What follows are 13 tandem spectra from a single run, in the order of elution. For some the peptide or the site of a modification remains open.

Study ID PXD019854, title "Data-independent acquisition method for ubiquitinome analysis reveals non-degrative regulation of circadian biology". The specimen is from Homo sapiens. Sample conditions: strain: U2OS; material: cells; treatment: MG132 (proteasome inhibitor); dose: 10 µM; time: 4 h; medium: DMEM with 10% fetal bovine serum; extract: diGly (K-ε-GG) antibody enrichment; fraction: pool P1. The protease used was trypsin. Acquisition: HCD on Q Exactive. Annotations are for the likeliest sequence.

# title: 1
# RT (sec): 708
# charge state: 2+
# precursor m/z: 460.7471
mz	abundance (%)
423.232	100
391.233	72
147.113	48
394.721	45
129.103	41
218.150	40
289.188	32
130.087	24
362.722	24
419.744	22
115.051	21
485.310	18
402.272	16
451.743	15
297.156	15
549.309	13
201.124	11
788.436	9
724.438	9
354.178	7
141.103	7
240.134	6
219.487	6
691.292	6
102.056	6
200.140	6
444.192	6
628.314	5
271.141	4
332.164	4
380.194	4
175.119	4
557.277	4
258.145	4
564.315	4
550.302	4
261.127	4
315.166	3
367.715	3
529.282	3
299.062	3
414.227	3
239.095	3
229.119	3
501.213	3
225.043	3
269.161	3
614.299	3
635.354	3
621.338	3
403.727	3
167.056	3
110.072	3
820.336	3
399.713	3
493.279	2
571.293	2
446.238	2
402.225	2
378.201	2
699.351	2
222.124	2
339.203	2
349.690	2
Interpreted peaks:
  102.056 a1+
  129.103 y1-H2O+
  130.087 y1-NH3+
  147.113 y1+
  200.140 y2-H2O+
  201.124 y2-NH3+
  218.150 y2+
  289.188 y3+
  332.164 int. M(ox)LA
  354.178 b2-H2O+
  402.272 y4+
  451.743 precursor-H2O++
  485.310 y5-CH4SO+
  501.213 b3-H2O+
  549.309 y5+
  614.299 b4-H2O+
Possible peptides:
#1 EK(gg)M(ox)LAAK (95%)
Taxon: Homo sapiens

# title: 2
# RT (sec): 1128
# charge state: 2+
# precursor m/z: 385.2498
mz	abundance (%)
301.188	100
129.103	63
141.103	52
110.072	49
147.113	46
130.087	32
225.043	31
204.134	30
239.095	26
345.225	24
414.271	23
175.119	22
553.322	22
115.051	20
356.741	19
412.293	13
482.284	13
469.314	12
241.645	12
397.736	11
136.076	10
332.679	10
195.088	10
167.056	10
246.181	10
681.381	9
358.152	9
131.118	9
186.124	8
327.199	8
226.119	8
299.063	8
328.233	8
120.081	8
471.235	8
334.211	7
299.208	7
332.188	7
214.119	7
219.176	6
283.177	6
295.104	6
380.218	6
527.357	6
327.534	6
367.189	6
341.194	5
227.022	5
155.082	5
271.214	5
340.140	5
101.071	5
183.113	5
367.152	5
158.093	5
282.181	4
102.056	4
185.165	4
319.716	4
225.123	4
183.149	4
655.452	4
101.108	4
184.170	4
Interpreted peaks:
  101.108 a1+
  129.103 y1-H2O+
  130.087 y1-NH3+
  147.113 y1+
  186.124 y2-H2O+
  204.134 y2+
  226.119 b2-NH3+
  283.177 y3-H2O+
  301.188 y3+
  328.233 a3+
  414.271 y4+
  469.314 b4+
  527.357 y5+
Possible peptides:
#1 KNILPGK (90%)
Taxon: Homo sapiens

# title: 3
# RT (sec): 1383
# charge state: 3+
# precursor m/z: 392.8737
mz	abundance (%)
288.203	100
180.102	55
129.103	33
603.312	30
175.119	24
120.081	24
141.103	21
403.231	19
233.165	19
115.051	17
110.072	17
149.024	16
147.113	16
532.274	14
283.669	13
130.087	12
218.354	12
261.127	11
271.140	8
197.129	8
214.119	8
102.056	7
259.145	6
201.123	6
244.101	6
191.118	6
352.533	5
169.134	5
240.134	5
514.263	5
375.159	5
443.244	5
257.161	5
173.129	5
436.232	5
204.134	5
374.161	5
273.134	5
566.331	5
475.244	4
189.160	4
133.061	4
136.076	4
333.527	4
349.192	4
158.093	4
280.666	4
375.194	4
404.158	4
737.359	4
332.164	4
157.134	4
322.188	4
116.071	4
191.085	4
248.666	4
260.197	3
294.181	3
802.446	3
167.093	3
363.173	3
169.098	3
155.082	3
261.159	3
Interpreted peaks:
  102.056 E immonium
  158.093 y1-NH3+
  175.119 y1+
  197.129 b2-CH4SO+
  261.127 b2+
  288.203 y2+
  332.164 b3+
  403.231 y3+
  514.263 y4-H2O+
  532.274 y4+
  603.312 y5+
Possible peptides:
#1 LM(ox)AK(gg)AEDLR (98%)
Taxon: Homo sapiens

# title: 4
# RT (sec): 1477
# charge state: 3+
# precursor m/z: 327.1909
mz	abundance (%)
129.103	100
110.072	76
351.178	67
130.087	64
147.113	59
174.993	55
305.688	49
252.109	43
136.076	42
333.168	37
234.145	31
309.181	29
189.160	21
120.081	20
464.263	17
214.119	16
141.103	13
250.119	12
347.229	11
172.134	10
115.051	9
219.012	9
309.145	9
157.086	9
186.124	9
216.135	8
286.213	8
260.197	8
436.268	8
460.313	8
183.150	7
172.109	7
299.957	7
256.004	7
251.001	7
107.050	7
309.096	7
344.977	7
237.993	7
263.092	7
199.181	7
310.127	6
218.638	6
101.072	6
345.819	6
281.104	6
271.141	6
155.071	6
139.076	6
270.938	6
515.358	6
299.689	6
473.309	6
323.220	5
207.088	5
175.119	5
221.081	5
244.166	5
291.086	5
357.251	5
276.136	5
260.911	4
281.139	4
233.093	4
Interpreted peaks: none made
Possible peptides: unassigned

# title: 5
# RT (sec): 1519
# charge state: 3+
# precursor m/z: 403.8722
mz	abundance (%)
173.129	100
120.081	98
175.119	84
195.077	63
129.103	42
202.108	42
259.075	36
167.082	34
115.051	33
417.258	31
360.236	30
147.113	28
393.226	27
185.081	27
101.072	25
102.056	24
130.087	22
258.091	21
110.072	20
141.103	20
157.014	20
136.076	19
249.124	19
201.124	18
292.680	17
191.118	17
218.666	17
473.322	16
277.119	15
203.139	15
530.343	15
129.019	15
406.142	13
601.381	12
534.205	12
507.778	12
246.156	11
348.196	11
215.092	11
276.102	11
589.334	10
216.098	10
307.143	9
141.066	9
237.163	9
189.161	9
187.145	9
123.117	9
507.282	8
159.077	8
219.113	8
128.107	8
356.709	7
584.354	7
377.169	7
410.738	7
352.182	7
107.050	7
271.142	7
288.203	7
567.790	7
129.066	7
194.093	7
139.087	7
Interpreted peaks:
  101.072 a1+
  102.056 E immonium
  120.081 F immonium
  175.119 y1+
  258.091 b2-H2O+
  259.075 b2-NH3+
  276.102 b2+
  406.142 b3-NH3+
  417.258 y2+
  530.343 y3+
  534.205 b4-H2O+
Possible peptides:
#1 QM(ox)FEQLK(gg)R (30%)

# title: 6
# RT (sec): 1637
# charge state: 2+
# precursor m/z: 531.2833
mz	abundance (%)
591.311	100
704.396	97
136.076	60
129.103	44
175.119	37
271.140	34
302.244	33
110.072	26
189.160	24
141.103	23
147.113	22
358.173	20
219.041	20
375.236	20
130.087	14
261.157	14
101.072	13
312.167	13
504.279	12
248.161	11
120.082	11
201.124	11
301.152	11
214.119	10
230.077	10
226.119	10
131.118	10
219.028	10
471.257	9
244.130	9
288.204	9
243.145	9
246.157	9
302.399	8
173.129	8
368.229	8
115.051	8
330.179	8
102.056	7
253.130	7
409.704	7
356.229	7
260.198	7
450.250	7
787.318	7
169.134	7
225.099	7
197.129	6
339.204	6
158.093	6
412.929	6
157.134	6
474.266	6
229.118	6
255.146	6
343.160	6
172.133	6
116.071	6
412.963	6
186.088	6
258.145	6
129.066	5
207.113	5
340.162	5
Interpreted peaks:
  102.056 E immonium
  158.093 y1-NH3+
  175.119 y1+
  244.130 y4-NH3++
  288.204 y2+
  330.179 a2+
  340.162 b2-H2O+
  358.173 b2+
  375.236 y3+
  471.257 b3+
  504.279 y4+
  591.311 y5+
  704.396 y6+
Possible peptides:
#1 DK(gg)ISESLR (95%)
Taxon: Homo sapiens

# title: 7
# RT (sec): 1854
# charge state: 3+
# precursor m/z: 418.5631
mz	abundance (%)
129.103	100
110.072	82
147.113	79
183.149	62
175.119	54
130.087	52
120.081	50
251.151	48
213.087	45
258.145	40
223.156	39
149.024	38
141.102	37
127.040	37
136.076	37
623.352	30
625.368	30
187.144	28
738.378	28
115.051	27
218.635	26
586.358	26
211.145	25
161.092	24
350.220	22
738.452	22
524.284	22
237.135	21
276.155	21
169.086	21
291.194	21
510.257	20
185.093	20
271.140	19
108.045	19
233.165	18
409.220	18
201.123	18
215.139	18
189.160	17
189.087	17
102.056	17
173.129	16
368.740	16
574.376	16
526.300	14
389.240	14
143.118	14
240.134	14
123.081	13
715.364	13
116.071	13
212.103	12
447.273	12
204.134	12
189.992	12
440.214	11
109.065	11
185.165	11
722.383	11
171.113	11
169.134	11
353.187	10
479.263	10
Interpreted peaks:
  102.056 E immonium
  129.103 y1-H2O+
  130.087 y1-NH3+
  136.076 Y immonium
  147.113 y1+
  161.092 a2+
  189.087 b2+
  258.145 y2-H2O+
  276.155 y2+
  510.257 y4+
Possible peptides:
#1 TSTLVK(gg)YAEK (65%)

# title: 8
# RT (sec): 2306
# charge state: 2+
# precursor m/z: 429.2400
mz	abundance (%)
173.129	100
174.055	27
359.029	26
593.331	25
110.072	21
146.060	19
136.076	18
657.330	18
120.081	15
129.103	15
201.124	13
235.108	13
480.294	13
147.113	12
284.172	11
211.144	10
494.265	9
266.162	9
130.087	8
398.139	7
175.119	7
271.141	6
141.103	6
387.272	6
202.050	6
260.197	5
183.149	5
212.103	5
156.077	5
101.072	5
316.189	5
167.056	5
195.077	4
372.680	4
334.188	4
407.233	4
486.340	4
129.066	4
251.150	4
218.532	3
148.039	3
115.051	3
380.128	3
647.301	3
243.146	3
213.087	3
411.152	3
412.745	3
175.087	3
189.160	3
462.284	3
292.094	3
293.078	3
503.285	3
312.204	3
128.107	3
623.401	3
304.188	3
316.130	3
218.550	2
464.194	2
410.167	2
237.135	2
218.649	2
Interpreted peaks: none made
Possible peptides: no confident match

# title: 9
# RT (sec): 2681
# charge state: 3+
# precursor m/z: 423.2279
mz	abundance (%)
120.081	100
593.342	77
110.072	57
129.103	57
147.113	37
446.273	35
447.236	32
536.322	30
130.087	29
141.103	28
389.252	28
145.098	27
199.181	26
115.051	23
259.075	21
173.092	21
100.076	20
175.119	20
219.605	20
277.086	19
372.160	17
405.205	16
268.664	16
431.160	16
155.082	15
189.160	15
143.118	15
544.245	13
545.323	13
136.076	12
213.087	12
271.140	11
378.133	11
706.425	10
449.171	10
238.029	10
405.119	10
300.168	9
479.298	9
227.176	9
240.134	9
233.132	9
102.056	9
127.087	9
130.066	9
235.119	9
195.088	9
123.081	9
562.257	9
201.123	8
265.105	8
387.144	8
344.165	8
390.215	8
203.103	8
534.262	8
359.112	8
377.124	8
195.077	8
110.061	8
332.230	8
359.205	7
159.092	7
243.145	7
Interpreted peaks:
  102.056 E immonium
  120.081 F immonium
  129.103 y1-H2O+
  130.087 y1-NH3+
  145.098 a2+
  147.113 y1+
  155.082 b2-H2O+
  173.092 b2+
  378.133 int. TEM(ox)
  389.252 y2+
  431.160 b4-H2O+
  446.273 y3+
  447.236 int. FGK(gg)
  449.171 b4+
  534.262 a5+
  544.245 b5-H2O+
  562.257 b5+
  593.342 y4+
  706.425 y5+
Possible peptides:
#1 ATEM(ox)LIFGK(gg)K (95%)
Taxon: Homo sapiens

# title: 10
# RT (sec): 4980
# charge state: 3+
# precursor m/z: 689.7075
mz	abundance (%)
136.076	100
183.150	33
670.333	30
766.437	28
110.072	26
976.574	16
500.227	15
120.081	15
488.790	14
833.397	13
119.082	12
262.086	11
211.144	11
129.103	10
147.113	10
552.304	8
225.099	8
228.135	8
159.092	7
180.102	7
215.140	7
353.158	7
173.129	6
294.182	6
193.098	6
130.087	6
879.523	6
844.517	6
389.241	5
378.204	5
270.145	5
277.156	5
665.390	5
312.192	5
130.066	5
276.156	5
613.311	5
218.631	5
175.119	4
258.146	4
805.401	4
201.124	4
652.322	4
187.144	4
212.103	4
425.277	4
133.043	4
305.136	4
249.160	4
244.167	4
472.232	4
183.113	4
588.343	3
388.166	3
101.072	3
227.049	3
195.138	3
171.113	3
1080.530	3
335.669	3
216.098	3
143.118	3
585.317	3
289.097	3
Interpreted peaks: none made
Possible peptides: unknown

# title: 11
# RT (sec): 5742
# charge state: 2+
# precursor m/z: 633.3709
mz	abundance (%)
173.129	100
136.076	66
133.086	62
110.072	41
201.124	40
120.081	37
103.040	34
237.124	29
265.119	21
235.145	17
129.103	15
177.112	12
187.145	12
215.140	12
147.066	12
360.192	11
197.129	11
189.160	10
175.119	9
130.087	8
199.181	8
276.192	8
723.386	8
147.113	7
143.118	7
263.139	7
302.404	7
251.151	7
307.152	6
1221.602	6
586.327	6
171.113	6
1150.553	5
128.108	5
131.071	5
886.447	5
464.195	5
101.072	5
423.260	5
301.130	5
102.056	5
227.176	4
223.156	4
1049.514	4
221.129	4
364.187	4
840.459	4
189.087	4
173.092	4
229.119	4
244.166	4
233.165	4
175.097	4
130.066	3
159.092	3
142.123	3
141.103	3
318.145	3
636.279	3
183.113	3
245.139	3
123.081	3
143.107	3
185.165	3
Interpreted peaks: none made
Possible peptides: not identified

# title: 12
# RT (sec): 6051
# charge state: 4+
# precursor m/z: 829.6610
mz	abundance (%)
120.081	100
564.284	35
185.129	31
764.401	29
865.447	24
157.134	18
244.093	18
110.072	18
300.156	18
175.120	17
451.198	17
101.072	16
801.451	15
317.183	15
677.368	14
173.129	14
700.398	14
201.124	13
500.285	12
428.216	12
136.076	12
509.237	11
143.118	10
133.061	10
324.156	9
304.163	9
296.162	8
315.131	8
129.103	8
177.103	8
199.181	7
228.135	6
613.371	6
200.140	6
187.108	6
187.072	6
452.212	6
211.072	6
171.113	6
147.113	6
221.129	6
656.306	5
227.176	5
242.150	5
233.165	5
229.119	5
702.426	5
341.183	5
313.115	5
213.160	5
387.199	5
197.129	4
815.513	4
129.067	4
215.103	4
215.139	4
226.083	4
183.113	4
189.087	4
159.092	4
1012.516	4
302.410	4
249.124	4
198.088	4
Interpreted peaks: none made
Possible peptides: unidentified

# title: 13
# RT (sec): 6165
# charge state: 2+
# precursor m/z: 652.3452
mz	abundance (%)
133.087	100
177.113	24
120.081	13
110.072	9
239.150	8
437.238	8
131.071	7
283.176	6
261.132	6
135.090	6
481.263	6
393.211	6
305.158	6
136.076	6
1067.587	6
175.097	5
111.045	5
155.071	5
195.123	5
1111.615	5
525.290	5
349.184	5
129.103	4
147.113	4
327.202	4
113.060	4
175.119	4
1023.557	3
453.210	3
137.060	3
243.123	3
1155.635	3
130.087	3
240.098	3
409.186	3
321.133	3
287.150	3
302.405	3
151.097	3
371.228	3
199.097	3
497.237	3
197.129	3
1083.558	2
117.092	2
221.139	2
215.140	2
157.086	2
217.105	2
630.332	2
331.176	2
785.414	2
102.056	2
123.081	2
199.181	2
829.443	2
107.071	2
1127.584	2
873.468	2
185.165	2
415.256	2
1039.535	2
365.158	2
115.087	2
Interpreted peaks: none made
Possible peptides: no peptide assigned